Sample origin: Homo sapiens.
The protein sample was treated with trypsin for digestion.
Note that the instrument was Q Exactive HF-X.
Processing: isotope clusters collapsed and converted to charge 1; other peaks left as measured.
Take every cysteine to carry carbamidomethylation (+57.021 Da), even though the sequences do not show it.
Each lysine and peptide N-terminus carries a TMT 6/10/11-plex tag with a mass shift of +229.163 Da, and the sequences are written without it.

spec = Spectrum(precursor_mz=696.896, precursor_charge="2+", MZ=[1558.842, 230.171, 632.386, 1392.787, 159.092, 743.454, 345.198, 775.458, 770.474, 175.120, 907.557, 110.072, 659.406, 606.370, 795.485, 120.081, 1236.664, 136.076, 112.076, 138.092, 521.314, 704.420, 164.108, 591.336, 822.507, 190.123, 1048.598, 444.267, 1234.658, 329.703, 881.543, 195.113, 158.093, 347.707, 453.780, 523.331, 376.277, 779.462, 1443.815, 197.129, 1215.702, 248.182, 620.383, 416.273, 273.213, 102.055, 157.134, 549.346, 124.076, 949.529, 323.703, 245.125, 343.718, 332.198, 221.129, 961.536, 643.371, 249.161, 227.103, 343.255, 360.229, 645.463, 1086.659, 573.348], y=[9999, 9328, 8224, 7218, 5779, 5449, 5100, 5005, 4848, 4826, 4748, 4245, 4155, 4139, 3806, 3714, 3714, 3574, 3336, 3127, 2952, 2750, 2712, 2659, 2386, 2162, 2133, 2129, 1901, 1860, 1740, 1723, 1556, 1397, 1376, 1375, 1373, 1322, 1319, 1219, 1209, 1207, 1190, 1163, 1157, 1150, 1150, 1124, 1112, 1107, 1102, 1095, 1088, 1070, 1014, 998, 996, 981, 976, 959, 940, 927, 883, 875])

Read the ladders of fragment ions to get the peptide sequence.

Precursor: m/z 696.896; charge: 2+; neutral mass: 1391.777 Da.

y series (read from the C-terminus; start 19.018, water plus a proton):
y1 175.120: +156.102 = R
y(n) 949.529: +774.409 = residues left unassigned
y(n) 1048.598: +99.069 = V
Remainder from the last y ion to MH+: 344.19 = D with the terminal +229.16

Start at 1.007 (a proton) and follow the b series from the N-terminus:
b1 345.198: +344.191 = D with the terminal +229.16
b2 444.267: +99.069 = V
b3 591.336: +147.069 = F
b4 704.420: +113.084 = L/I
b5 775.458: +71.038 = A
b6 961.536: +186.078 = W

Given the precursor mass, the b ion at 961.536 and the y ion at 175.120 break bonds that are 257.14 apart: a gap consistent with A + W, or R + T

What the steps support is DVFLAW[257.14]R; they leave the rest open. Each L may be isoleucine.

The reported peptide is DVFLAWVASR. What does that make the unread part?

- VAS: calculated 257.138, observed 257.14
Calculated mass 1391.776 Da; observed 1391.777 Da.

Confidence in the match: confident
Ions assigned: 120.081 F immonium, 158.093 y1-NH3, 159.092 W immonium, 175.120 y1, 230.171 whole tag, 245.125 y2-NH3, 332.198 FLA internal, 345.198 b1, 360.229 VFL internal, 416.273 a2, 444.267 b2, 591.336 b3, 704.420 b4, 775.458 b5, 949.529 y8, 961.536 b6, 1048.598 y9, 1392.787 p